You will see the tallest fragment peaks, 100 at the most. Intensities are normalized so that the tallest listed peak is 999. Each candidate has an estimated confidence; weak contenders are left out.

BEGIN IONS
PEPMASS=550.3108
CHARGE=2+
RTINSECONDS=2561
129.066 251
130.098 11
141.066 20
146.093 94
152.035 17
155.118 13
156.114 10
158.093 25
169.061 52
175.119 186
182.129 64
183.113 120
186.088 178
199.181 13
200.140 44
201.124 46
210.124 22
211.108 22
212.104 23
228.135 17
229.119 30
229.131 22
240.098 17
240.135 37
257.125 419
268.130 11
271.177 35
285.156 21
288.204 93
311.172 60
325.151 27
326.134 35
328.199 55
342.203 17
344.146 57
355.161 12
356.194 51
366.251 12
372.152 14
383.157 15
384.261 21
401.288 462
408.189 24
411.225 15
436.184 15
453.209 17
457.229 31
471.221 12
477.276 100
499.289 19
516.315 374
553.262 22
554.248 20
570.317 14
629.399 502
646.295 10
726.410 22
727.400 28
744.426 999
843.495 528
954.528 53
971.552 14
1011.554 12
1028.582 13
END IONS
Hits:
1) AGQVDLDLLR: 0.99
Monoisotopic mass: 1098.6033 Da | Error: +3.4 ppm | Explained intensity: 85% | Bond coverage: 9 of 9 | Observed mass: 1098.607 Da
Marked peaks:
| m/z | ion |
|---|---|
| 175.119 | y1+ |
| 288.204 | y2+ |
| 401.288 | y3+ |
| 516.315 | y4+ |
| 629.399 | y5+ |
| 744.426 | y6+ |
| 843.495 | y7+ |
| 971.552 | y8+ |
| 1028.582 | y9+ |
| 129.066 | b2+ |
| 257.125 | b3+ |
| 356.194 | b4+ |
| 471.221 | b5+ |
| 158.093 | y1-NH3+ |
| 271.177 | y2-NH3+ |
| 384.261 | y3-NH3+ |
| 499.289 | y4-NH3+ |
| 726.410 | y6-H2O+ |
| 727.400 | y6-NH3+ |
| 954.528 | y8-NH3+ |
| 477.276 | y8-H2O++ |
| 1011.554 | y9-NH3+ |
| 240.098 | b3-NH3+ |
| 453.209 | b5-H2O+ |
| 229.131 | a3+ |
| 328.199 | a4+ |
| 186.088 | int. GQ |
| 200.140 | int. QV-CO |
| 201.124 | int. DL-CO |
| 228.135 | int. QV |
| 229.119 | int. DL |
| 285.156 | int. GQV |
| 342.203 | int. LDL |
| 344.146 | int. DLD |
| 457.229 | int. DLDL |

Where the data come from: Species: Homo sapiens. The peptide ions were fragmented by HCD.